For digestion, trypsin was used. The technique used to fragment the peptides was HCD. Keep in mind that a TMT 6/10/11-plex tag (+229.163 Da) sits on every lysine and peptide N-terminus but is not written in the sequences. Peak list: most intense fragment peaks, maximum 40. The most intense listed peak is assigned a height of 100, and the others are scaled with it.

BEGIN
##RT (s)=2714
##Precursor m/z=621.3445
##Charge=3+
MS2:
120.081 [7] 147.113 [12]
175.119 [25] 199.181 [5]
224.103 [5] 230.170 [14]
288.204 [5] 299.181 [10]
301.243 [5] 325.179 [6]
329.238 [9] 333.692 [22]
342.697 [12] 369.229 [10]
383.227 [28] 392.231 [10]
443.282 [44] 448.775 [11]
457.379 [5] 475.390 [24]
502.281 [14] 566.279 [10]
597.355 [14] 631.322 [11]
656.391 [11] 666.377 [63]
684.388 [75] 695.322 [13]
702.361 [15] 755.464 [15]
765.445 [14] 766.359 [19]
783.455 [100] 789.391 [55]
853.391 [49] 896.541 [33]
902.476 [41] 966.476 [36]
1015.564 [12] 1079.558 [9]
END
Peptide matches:
  VNPGSVILSAEMM[Oxidation]LR: likely, 65%
  VNPGSVILSAEM[Oxidation]MLR: unlikely, 35%
Too few site-determining ions to place the modification firmly.
Annotation (best match): b6+ = 783.46, b5+ = 684.39, b5-H2O+ = 666.38, y7-CH4SO+ = 789.39, y7+ = 853.39, b2+ = 443.28, y8-CH4SO+ = 902.48, y8+ = 966.48, b7+ = 896.54, y1+ = 175.12, y6+ = 766.36, a6+ = 755.46, y6-CH4SO+ = 702.36, b4+ = 597.36, y4-CH4SO+ = 502.28, b6-H2O+ = 765.45, tag ion = 230.17, y5+ = 695.32, y9-CH4SO+ = 1015.56, a5+ = 656.39, y5-CH4SO+ = 631.32, y4+ = 566.28, y9+ = 1079.56, b1+ = 329.24, a1+ = 301.24, y2+ = 288.20